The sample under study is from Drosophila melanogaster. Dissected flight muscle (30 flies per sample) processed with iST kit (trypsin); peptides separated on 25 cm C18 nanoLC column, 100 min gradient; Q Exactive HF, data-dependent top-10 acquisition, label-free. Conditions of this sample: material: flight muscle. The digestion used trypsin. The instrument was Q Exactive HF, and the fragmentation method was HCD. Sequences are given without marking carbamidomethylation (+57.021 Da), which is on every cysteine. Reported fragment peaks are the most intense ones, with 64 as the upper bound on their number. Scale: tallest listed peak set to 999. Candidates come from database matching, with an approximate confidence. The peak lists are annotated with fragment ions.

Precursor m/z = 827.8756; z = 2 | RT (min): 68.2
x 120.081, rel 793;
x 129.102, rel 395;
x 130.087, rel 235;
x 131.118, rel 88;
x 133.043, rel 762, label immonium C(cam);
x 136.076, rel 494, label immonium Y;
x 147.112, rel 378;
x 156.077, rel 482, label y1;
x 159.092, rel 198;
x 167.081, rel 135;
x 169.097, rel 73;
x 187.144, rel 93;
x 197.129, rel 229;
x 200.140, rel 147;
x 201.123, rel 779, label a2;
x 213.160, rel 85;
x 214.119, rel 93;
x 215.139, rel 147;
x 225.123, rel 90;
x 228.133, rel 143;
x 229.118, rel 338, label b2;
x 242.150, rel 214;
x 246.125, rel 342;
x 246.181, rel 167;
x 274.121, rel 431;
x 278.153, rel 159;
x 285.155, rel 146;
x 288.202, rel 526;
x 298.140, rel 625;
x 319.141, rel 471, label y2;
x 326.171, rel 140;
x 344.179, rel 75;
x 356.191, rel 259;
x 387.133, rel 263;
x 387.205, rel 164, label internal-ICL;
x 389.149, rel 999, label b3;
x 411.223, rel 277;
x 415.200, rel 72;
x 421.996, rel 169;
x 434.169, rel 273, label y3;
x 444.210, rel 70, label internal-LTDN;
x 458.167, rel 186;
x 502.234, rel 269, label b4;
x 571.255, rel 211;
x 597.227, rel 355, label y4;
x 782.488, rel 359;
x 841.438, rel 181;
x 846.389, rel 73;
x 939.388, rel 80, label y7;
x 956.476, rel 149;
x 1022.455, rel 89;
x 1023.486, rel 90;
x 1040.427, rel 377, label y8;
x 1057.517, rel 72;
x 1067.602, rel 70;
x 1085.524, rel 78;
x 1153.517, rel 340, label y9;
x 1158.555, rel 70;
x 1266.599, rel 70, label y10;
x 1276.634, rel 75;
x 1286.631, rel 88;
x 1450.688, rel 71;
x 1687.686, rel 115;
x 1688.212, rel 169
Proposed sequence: DICLLTDNIYDYH
Match confidence: near certain
Could also be: none
Precursor error: +1.3 ppm
Explained intensity: 40%
Bonds covered: 9 of 12
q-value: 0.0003
Source protein: Myosin heavy chain, muscle (Mhc, P05661)
Neutral mass: 1653.737 Da
Specificity: one end was not made by the enzyme
Residues the ladder does not order: D1-I2, D7-I9